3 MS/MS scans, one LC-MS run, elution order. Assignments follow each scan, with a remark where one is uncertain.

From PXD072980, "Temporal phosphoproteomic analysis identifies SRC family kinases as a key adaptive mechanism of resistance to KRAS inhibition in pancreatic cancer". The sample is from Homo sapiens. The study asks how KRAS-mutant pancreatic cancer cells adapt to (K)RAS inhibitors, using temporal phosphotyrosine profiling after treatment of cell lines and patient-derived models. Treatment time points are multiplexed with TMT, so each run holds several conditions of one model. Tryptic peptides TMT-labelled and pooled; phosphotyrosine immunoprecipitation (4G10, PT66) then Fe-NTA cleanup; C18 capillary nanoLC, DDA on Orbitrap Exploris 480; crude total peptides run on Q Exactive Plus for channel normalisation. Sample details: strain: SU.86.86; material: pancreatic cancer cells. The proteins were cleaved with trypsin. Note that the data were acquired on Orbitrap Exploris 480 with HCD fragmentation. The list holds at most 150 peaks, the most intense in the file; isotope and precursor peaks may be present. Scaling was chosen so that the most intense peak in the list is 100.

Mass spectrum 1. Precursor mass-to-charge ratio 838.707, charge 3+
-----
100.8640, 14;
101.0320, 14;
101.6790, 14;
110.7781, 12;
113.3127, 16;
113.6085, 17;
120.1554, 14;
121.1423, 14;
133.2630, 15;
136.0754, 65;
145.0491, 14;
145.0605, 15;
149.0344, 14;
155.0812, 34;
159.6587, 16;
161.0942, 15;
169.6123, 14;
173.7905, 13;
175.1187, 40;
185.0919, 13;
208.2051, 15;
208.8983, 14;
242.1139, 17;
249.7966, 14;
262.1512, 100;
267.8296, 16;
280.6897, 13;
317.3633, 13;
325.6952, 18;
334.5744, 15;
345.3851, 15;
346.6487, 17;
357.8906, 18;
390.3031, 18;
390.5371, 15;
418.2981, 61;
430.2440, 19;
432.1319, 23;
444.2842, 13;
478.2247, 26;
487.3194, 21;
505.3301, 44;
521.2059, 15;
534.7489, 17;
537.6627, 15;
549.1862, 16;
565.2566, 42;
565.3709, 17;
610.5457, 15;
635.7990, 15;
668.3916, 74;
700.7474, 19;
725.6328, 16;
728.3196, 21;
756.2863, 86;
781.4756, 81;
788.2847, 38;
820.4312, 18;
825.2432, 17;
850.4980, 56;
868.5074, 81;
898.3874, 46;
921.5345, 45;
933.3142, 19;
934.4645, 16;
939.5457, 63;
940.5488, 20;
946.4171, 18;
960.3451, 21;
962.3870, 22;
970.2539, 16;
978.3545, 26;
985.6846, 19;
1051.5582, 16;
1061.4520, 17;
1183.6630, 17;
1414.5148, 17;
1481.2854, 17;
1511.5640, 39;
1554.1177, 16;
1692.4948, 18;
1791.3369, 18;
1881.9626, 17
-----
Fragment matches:
175.1187,y1+ +R
262.1512,y2+ +S
478.2247,y4+ +TD
565.2566,y5+ +S
728.3196,y6+ +Y
962.3870,y8+ +SM(ox)
788.2847,y13++
418.2981,b1+ +(tmtpro)-L
505.3301,b2+ +S
668.3916,b3+ +Y
781.4756,b4+ +L
868.5074,b5+ +S
939.5457,b6+ +A
898.3874,y8-CH4SO+
1414.5148,y12-CH4SO+
1511.5640,y13-CH4SO+
756.2863,y13-CH4SO++
487.3194,b2-H2O+
850.4980,b5-H2O+
921.5345,b6-H2O+
390.3031,a1+
145.0605,int GS
155.0812,int PG
242.1139,int PGS
136.0754,imm. Y
940.5488,b6+ 13C
Sequences that fit:
1. (tmtpro)-LSYLSAPGSEY(ph)SM(ox)YSTDSR	favoured
2. (tmtpro)-LSYLSAPGS(ph)EYSM(ox)YSTDSR	outside chance
Too few site-determining ions to place the modification firmly.
From protein: Tight junction protein 1 (TJP1, Q07157)

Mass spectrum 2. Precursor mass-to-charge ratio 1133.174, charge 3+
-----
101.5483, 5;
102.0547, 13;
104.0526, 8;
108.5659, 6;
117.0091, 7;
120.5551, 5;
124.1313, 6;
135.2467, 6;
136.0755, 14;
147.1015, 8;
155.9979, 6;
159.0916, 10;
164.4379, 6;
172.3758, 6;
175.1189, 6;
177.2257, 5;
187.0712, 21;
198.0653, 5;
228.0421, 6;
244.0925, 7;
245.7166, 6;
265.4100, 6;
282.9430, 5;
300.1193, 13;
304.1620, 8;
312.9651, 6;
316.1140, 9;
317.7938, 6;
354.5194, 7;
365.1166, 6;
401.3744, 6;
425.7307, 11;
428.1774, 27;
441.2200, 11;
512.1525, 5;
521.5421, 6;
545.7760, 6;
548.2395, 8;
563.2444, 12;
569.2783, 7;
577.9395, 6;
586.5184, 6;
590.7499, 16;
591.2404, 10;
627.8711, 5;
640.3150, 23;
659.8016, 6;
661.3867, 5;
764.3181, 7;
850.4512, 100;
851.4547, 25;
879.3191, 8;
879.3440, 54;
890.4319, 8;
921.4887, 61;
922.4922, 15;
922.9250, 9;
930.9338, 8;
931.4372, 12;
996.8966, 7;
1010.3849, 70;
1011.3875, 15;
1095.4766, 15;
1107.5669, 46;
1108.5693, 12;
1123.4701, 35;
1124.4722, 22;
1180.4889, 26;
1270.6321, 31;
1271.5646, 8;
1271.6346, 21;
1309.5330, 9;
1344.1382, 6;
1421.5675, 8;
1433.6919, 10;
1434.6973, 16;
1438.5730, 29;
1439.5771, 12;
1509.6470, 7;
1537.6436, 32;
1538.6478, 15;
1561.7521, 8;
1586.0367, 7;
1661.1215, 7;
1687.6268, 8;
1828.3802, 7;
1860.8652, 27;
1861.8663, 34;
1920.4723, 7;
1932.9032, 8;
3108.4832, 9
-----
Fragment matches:
175.1189,y1+ +R
304.1620,y2+ +E
441.2200,y3+ +H
569.2783,y4+ +Q
640.3150,y5+ +A
850.4512,y7+ +PL
425.7307,y7++
921.4887,y8+ +A
1107.5669,y9+ +W
1270.6321,y10+ +Y
1433.6919,y11+ +Y
1561.7521,y12+ +Q
1860.8652,y15+ +PSD
930.9338,y15++
764.3181,b3+ +(tmtpro)-SY(ph)E
879.3440,b4+ +D
1010.3849,b5+ +M
1123.4701,b6+ +I
1180.4889,b7+ +G
1309.5330,b8+ +E
1438.5730,b9+ +E
1537.6436,b10+ +V
545.7760,y9-NH3++
1095.4766,a6+
1509.6470,a10+
187.0712,int GE
244.0925,int DQ
300.1193,int PSD
316.1140,int GEE
428.1774,int PSDQ
591.2404,int PSDQY
102.0547,imm. E
104.0526,imm. M
136.0755,imm. Y
159.0916,imm. W
851.4547,y7+ 13C
922.4922,y8+ 13C
931.4372,y15++ 13C
1011.3875,b5+ 13C
1108.5693,y9+ 13C
1124.4722,b6+ 13C
1271.6346,y10+ 13C
1434.6973,y11+ 13C
1439.5771,b9+ 13C
1538.6478,b10+ 13C
1861.8663,y15+ 13C
Sequences that fit:
1. (tmtpro)-SY(ph)EDMIGEEVPSDQYYWAPLAQHER	secure
Matched intensity: 76%
Backbone bonds with an ion: 19 of 24
From protein: Catenin delta-1 (CTNND1, O60716)
Order not shown by the fragments: S1-E3, P11-D13, P19-L20

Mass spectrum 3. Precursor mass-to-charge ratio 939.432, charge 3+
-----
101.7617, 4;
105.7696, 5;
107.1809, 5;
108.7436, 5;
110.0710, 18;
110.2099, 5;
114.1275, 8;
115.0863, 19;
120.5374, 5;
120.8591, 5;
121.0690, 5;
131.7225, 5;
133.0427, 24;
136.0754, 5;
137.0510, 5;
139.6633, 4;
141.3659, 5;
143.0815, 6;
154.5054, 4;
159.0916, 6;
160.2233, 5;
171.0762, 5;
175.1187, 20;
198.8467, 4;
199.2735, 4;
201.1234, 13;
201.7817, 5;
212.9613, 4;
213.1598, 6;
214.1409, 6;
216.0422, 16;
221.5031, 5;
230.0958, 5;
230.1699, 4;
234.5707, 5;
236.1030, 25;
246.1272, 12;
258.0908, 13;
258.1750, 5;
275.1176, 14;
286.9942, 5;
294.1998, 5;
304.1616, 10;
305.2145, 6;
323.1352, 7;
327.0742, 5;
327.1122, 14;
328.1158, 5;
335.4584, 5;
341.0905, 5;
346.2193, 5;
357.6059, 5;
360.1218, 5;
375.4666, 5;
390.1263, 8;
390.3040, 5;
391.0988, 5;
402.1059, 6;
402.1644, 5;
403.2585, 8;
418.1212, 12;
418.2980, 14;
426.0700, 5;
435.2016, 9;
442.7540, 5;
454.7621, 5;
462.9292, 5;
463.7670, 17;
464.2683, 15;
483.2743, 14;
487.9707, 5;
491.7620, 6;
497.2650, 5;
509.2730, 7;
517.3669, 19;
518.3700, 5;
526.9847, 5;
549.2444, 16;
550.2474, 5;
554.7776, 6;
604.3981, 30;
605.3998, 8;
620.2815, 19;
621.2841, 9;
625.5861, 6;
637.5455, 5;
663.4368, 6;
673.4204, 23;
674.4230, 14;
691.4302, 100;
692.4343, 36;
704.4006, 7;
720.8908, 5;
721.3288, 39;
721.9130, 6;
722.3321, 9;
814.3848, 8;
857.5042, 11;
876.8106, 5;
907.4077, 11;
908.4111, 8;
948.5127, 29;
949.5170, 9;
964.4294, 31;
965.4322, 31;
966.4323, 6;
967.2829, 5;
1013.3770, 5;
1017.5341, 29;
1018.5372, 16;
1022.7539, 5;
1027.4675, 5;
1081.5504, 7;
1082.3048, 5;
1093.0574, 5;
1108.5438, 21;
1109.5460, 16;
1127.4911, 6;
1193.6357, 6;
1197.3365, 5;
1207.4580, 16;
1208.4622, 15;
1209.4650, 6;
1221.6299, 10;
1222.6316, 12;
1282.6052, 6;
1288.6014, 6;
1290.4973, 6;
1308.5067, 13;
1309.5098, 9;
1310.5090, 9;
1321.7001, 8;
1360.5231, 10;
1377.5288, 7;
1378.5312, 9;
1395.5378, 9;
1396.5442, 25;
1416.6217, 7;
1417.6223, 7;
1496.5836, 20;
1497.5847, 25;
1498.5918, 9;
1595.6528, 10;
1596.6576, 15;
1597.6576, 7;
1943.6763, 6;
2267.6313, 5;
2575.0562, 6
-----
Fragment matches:
175.1187,y1+ +R
304.1616,y2+ +E
435.2016,y3+ +M
549.2444,y4+ +N
620.2815,y5+ +A
721.3288,y6+ +T
907.4077,y7+ +W
964.4294,y8+ +G
1207.4580,y9+ +Y(ph)
1308.5067,y10+ +T
1395.5378,y11+ +S
1496.5836,y12+ +T
1595.6528,y13+ +V
418.2980,b1+ +(tmtpro)-L
517.3669,b2+ +V
604.3981,b3+ +S
691.4302,b4+ +S
948.5127,b6+ +PC(cam)
1108.5438,b7+ +C(cam)
1221.6299,b8+ +I
1290.4973,y10-H2O+
1377.5288,y11-H2O+
673.4204,b4-H2O+
390.3040,a1+
663.4368,a4+
1193.6357,a8+
201.1234,int VT
213.1598,int IV
230.0958,int PC(cam)-CO
258.0908,int PC(cam)
402.1059,int TY(ph)G
418.1212,int PC(cam)C(cam)
133.0427,imm. C(cam)
136.0754,imm. Y
159.0916,imm. W
216.0422,imm. Y(ph)
305.2145,cleaved tag
518.3700,b2+ 13C
550.2474,y4+ 13C
605.3998,b3+ 13C
621.2841,y5+ 13C
674.4230,b4-H2O+ 13C
692.4343,b4+ 13C
722.3321,y6+ 13C
908.4111,y7+ 13C
949.5170,b6+ 13C
965.4322,y8+ 13C
966.4323,y8+ 13C2
1109.5460,b7+ 13C
1208.4622,y9+ 13C
1209.4650,y9+ 13C2
1222.6316,b8+ 13C
1309.5098,y10+ 13C
1310.5090,y10+ 13C2
1378.5312,y11-H2O+ 13C
1497.5847,y12+ 13C
1498.5918,y12+ 13C2
1596.6576,y13+ 13C
1597.6576,y13+ 13C2
Sequences that fit:
1. (tmtpro)-LVSSPC(cam)C(cam)IVTSTY(ph)GWTANMER	secure
Matched intensity: 58%
Backbone bonds with an ion: 19 of 20
From protein: Heat shock protein HSP 90-beta (HSP90AB1, P08238)
Order not shown by the fragments: P5-C6